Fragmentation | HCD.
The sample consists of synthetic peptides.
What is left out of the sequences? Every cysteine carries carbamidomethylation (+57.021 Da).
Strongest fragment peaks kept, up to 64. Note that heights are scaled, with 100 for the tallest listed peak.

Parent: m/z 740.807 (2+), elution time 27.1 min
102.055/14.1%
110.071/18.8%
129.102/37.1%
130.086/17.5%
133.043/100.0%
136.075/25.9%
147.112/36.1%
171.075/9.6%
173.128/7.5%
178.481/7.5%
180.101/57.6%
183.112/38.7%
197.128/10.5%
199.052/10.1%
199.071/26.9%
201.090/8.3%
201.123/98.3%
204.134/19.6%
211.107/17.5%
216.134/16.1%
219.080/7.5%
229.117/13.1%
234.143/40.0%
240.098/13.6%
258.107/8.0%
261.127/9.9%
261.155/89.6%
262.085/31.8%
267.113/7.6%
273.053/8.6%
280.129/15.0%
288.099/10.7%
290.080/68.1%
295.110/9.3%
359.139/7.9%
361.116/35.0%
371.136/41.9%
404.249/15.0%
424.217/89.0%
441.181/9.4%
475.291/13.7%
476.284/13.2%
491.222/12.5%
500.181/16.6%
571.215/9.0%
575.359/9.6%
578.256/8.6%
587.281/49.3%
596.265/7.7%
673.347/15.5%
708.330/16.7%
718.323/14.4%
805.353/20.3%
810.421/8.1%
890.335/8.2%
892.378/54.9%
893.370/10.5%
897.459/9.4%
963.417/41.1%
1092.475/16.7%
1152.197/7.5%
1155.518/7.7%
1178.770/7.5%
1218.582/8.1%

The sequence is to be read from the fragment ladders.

Neutral precursor mass: 1479.599 Da, from m/z 740.807 at charge 2+.

y series, reading in from the C-terminus, initial value water plus a proton (19.018):
y1 147.112: +128.094 = K
y2 204.134: +57.022 = G
y3 261.155: +57.021 = G
y4 424.217: +163.062 = Y
y5 587.281: +163.064 = Y
y6 718.323: +131.042 = M
y7 805.353: +87.030 = S
y8 892.378: +87.025 = S
y9 963.417: +71.039 = A
y10 1092.475: +129.058 = E
Subtract the last y ion from the whole peptide (MH+): 388.13 = a gap, not read here

These steps get as far as [388.13]EASSMYYGGK, leaving the gaps open.

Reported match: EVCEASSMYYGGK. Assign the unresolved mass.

The gap of 388.13 is EVC[Carbamidomethyl], calculated 388.142.
Calculated mass 1479.601 Da; observed 1479.599 Da.

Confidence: confident, 99%
Ion assignments: a(1)+ = 102.055, y(1)-H2O+ = 129.102, y(1)-NH3+ = 130.086, imm(C(cam)) = 133.043, imm(Y) = 136.075, y(1)+ = 147.112, a(2)+ = 201.123, y(2)+ = 204.134, b(2)-H2O+ = 211.107, int. SM = 219.080, b(2)+ = 229.117, y(3)+ = 261.155, int. CE-CO = 262.085, int. MY-CO = 267.113, int. CE = 290.080, int. MY = 295.110, int. CEA = 361.116, b(3)-H2O+ = 371.136, y(4)+ = 424.217, b(4)-H2O+ = 500.181, b(5)-H2O+ = 571.215, y(5)+ = 587.281, y(6)+ = 718.323, y(7)+ = 805.353, y(8)+ = 892.378, y(9)+ = 963.417, y(10)+ = 1092.475